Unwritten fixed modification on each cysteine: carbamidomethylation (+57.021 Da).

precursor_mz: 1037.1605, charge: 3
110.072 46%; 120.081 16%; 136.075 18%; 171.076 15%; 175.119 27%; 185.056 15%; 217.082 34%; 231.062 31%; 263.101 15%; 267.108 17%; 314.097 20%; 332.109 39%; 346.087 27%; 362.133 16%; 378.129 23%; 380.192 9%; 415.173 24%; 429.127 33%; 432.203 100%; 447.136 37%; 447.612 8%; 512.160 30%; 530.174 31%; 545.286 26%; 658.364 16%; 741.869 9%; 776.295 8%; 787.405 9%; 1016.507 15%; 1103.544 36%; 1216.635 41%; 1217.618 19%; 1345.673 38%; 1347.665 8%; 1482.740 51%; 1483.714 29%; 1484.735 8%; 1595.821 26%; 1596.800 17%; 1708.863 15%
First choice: TN[Deamidated]DDTIDFDYTVLLHELSTQEIIPCR - secure, 98%
Elemental formula: C135H209N33O49S | Calculated monoisotopic mass: 3108.4598 Da | Share of listed intensity explained: 82% | Cleavages seen: 15 of 25 | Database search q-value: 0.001 | Protein match: Retinoic acid receptor responder protein 1 (RARRES1, P49788) | Location: 226-251 | Species: Homo sapiens
Assigned peaks: y1+ +R (175.119), y3+ +PC (432.203), y4+ +I (545.286), y5+ +I (658.364), y6+ +E (787.405), y8+ +TQ (1016.507), y9+ +S (1103.544), y10+ +L (1216.635), y11+ +E (1345.673), y12+ +H (1482.740), y12++ (741.869), y13+ +L (1595.821), b2+ +TN[Deamidated] (217.082), b3+ +D (332.109), b4+ +D (447.136), b7+ +TID (776.295), y3-NH3+ (415.173), b3-H2O+ (314.097), b4-H2O+ (429.127), b5-H2O+ (530.174), N[Deamidated]D internal (231.062), DF internal (263.101), HE internal (267.108), N[Deamidated]DD internal (346.087), DFD internal (378.129), LHE internal (380.192), imm H (110.072), imm F (120.081), imm Y (136.075)

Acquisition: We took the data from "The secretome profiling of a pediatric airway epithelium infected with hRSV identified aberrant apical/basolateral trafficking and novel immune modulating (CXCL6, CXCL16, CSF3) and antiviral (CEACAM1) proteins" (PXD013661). Biological source: Homo sapiens. TCA/acetone precipitation, RapiGest, reduction/alkylation, trypsin digestion, C18 stage-tip desalting; nanoLC (C18, 90 min gradient) on Q Exactive, data-dependent HCD, label-free. The protease here was trypsin. The measurements used Q Exactive as the mass spectrometer and HCD for fragmentation.